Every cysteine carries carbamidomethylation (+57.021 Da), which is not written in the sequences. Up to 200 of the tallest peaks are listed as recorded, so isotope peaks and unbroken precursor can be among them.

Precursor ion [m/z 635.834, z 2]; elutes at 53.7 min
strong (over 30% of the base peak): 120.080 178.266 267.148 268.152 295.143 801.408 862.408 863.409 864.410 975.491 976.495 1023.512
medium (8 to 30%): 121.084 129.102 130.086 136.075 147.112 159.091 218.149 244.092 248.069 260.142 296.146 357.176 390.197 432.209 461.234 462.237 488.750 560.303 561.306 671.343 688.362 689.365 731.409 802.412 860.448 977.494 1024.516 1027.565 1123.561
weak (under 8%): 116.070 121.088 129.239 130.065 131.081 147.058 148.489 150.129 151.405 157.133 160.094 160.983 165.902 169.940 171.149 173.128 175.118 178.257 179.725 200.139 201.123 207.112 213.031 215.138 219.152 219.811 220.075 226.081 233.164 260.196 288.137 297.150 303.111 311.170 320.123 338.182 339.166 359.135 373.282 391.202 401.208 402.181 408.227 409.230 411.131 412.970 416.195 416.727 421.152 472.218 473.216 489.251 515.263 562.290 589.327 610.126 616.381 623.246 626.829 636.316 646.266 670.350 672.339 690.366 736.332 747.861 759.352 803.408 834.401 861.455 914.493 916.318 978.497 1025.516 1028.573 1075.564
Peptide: QDIIPDVEVSR (confidence 0.90)
Monoisotopic mass: 1269.6565 Da
Cleavages seen: 5 of 10
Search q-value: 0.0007
Protein: MAP kinase-activating death domain protein (MADD, A0A2I3M899)
Position in protein: 975-985
Observed mass: 1269.653 Da
Interpreted peaks: 175.12 -> y1 | 226.08 -> b2-H2O | 244.09 -> b2 | 339.17 -> b3-H2O | 357.18 -> b3 | 401.21 -> y7++ | 589.33 -> y5 | 626.83 -> precursor-H2O++ | 801.41 -> y7 | 802.41 -> y7 isotope | 803.41 -> y7 2nd isotope | 914.49 -> y8

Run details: The sample: organism: Papio (baboon). Digestion was done with trypsin. Setup: Orbitrap Fusion Lumos, HCD.